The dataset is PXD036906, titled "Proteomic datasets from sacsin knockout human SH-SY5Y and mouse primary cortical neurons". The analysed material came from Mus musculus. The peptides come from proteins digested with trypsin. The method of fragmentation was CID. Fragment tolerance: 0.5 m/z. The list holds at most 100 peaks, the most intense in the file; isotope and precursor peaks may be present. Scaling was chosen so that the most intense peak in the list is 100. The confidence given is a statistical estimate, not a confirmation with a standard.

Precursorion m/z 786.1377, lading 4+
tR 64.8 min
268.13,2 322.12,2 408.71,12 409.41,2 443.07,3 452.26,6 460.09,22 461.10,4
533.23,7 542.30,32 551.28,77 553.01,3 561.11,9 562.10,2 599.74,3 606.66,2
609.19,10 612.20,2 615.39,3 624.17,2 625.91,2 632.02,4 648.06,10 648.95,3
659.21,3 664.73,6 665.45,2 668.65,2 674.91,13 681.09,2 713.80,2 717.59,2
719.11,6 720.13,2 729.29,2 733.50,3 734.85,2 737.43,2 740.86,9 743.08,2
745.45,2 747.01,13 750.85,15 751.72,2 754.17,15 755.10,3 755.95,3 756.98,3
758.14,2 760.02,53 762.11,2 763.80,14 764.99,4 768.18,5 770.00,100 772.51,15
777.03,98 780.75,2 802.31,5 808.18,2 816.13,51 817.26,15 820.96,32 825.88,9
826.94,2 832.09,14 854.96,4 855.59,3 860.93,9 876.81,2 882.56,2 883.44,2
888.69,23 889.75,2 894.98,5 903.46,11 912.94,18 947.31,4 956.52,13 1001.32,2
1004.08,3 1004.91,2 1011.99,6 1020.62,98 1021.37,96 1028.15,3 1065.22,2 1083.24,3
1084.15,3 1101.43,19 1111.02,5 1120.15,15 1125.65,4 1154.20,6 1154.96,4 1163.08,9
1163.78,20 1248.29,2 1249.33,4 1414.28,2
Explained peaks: 460.09 = y4 | 561.11 = y5 | 648.06 = y6 | 719.11 = y7 | 816.13 = y8 | 408.71 = y8^2 | 903.46 = y9 | 452.26 = y9^2 | 1101.43 = y11 | 551.28 = y11^2 | 659.21 = y13^2 | 763.80 = b13^2 | 820.96 = b14^2 | 912.94 = b16^2 | 956.52 = b17^2 | 1020.62 = b18^2 | 1120.15 = b20^2 | 1163.78 = b21^2 | 860.93 = b15-NH3^2 or b15-H2O^2 | 461.10 = y4 isotope | 562.10 = y5 isotope | 648.95 = y6 isotope | 720.13 = y7 isotope | 817.26 = y8 isotope
Candidates, best first:
  [+229.1629]-EVLGQQGYIGHGGDPSSEPTSPASTPSTR (0.99)
Mods: a TMT 6/10/11-plex tag on the N-terminus
Mass error: +0.1 ppm
Explained intensity: 40%
Residues whose order the peaks leave open: E1-G13, P15-S16, P19-T20, P26-R29